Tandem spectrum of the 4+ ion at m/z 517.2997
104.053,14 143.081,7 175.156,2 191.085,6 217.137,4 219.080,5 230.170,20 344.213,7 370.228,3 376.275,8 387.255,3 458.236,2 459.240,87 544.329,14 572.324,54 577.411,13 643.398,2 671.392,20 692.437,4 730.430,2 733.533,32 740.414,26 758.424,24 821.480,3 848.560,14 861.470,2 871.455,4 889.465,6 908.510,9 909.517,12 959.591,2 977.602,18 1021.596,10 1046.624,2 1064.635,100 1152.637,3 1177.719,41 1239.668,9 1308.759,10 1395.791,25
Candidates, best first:
#1 [TMT6plex]-NDIVSMISEDK[TMT6plex]K[TMT6plex], 99%
Modifications: a TMT 6/10/11-plex tag on the N-terminus, a TMT 6/10/11-plex tag on K11 and a TMT 6/10/11-plex tag on K12 | Molecular formula: C81[13C]12H159N18[15N]3O28S | Calculated mass: 2065.1698 Da | Mass error: -0.0 ppm | Explained intensity: 86% | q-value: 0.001 | Protein: Gastric triacylglycerol lipase (LIPF, P07098) | Observed mass: 2065.170 Da | Residues the ladder does not order: none
Ions assigned:
ion	m/z
immonium M	104.05
int SM-CO	191.09
int SM	219.08
whole tag	230.17
b1	344.21
y1	376.28
b2	459.24
a3	544.33
b3	572.32
a4	643.40
b4	671.39
a5	730.43
y2	733.53
b5-H2O	740.41
b5	758.42
y3	848.56
a6	861.47
b6-H2O	871.46
b6	889.47
y4-H2O	959.59
y4	977.60
y5-H2O	1046.62
y5	1064.64
y6	1177.72
y7	1308.76
y8	1395.79

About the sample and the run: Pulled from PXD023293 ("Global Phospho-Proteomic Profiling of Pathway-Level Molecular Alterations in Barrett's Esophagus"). This sample is of Homo sapiens origin. The peptides result from digestion with trypsin. Measurements were performed with Q Exactive HF-X as the instrument. These are deconvoluted peaks, so an ion of higher charge, the precursor included, can appear at its 1+ m/z.